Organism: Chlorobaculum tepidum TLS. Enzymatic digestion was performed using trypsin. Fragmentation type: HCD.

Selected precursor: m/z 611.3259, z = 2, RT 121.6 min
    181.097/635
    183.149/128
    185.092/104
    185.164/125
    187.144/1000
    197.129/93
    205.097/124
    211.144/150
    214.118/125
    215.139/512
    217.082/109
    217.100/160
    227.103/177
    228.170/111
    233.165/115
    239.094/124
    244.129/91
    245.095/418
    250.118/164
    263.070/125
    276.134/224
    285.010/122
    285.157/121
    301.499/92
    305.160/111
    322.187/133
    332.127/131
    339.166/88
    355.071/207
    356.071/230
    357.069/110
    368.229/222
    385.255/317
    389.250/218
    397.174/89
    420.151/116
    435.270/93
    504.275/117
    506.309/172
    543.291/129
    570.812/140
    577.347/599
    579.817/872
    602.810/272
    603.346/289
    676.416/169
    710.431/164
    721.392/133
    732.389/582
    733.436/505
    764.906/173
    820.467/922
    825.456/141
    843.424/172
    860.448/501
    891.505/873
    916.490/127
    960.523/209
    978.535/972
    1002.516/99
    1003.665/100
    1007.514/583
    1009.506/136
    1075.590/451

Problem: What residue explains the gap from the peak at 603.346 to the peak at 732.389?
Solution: Difference 129.043, in line with glutamate (E) (residue mass 129.043).

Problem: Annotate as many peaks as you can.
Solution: 389.250 = y(3) +LTR | 504.275 = y(4) +D | 603.346 = y(5) +V | 732.389 = y(6) +E | 860.448 = y(7) +Q | 1007.514 = y(8) +F | 215.139 = b(2) +TL | 843.424 = y(7)-NH3 | 197.129 = b(2)-H2O | 187.144 = a(2) | 602.810 = p-NH3^2

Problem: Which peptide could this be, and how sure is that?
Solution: TLFQEVDLTR - very high, 99%

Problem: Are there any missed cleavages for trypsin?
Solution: No missed cleavages.

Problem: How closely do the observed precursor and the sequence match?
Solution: Calculated m/z 611.3273 implies an error of -2.3 ppm.